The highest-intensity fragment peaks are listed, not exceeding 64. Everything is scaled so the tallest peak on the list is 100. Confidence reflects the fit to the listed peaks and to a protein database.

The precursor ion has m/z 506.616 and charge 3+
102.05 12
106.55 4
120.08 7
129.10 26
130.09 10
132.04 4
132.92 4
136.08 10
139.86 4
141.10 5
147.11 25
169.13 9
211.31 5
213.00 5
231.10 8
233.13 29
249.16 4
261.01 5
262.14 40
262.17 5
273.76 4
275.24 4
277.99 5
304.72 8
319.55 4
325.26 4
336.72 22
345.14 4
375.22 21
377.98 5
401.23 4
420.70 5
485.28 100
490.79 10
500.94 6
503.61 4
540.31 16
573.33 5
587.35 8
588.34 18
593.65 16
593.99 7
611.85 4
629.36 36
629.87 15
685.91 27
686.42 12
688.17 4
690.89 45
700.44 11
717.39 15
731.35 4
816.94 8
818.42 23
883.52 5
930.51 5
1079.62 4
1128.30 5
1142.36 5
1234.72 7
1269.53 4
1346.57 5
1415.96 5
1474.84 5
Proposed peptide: M[+15.9949]LLRGITENVLDK
Reliability: high
Mods: oxidation on M1 | Calculated monoisotopic mass: 1516.8283 Da | Matched intensity: 52% | Protein match: N-acetyltaurine hydrolase (PTER, Q96BW5) | Location: 324-336 | Species: Homo sapiens | Residues the ladder does not order: L3-I6, N9-V10
Peak annotations:
102.05 12 imm(E)
106.55 4 ?
120.08 7 ?
129.10 26 y1-18
130.09 10 y1-17
132.04 4 ?
132.92 4 ?
136.08 10 ?
139.86 4 ?
141.10 5 ?
147.11 25 y1
169.13 9 ?
211.31 5 ?
213.00 5 ?
231.10 8 ?
233.13 29 a2
249.16 4 ?
261.01 5 ?
262.14 40 y2
262.17 5 ?
273.76 4 ?
275.24 4 ?
277.99 5 ?
304.72 8 ?
319.55 4 ?
325.26 4 ?
336.72 22 ?
345.14 4 int TEN
375.22 21 y3
377.98 5 ?
401.23 4 b7^2+
420.70 5 ?
485.28 100 precursor-64^3+
490.79 10 ?
500.94 6 precursor-17^3+
503.61 4 ?
540.31 16 ?
573.33 5 ?
587.35 8 ?
588.34 18 y5
593.65 16 ?
593.99 7 ?
611.85 4 ?
629.36 36 y11^2+
629.87 15 ?
685.91 27 y12^2+
686.42 12 ?
688.17 4 ?
690.89 45 ?
700.44 11 ?
717.39 15 ?
731.35 4 ?
816.94 8 ?
818.42 23 y7
883.52 5 ?
930.51 5 b8
1079.62 4 b10-64
1128.30 5 ?
1142.36 5 ?
1234.72 7 ?
1269.53 4 ?
1346.57 5 ?
1415.96 5 ?
1474.84 5 ?

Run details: Taxon: Homo sapiens. Protease: trypsin. Fragmentation type: HCD.